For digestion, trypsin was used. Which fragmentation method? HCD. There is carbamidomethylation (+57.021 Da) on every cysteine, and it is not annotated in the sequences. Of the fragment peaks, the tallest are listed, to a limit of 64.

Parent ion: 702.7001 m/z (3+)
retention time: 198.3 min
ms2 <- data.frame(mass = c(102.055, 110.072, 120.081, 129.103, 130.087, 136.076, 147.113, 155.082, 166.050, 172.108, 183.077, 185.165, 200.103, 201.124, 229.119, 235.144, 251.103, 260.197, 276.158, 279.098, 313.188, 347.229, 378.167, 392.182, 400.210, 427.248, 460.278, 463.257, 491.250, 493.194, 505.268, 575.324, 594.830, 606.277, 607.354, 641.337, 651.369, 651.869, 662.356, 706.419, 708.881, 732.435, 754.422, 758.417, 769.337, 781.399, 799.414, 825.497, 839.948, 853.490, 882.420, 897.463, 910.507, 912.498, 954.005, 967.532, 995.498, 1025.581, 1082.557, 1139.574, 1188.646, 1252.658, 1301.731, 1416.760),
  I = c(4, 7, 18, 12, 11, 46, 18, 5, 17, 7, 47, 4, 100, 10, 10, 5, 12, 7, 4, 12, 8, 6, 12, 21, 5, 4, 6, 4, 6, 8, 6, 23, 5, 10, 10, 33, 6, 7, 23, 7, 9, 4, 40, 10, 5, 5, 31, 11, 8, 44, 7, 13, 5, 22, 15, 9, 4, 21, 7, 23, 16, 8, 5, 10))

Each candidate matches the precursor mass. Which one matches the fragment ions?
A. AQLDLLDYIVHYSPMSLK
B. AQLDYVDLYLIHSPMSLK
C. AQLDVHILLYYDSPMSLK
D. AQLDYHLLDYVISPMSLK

B = AQLDYVDLYLIHSPMSLK.

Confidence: 0.99
Fragment matches: 200.10 (b2+), 183.08 (b2-NH3+), 136.08 (imm(Y)), 799.41 (y7+), 575.32 (y5+), 662.36 (y6+), 912.50 (y8+), 392.18 (LDY internal), 1025.58 (y9+), 147.11 (y1+), 1188.65 (y10+), 954.01 (y16++), 897.46 (y15++), 129.10 (y1-H2O+), 279.10 (DY internal), 251.10 (DY-CO internal), 378.17 (DYV internal), 130.09 (y1-NH3+), 1416.76 (y12+), 229.12 (LD internal), 201.12 (SL internal), 758.42 (y13++), 708.88 (y12++), 839.95 (y14++), 313.19 (b3+), 493.19 (DYVD internal), 260.20 (y2+), 110.07 (imm(H)), 651.87 (y11++ M+1), 172.11 (a2+), 651.37 (y11++), 505.27 (DLYL internal), 347.23 (y3+), 491.25 (LDYV internal), 781.40 (y7-H2O+), 400.21 (y7++), 1301.73 (y11+), 594.83 (y10++)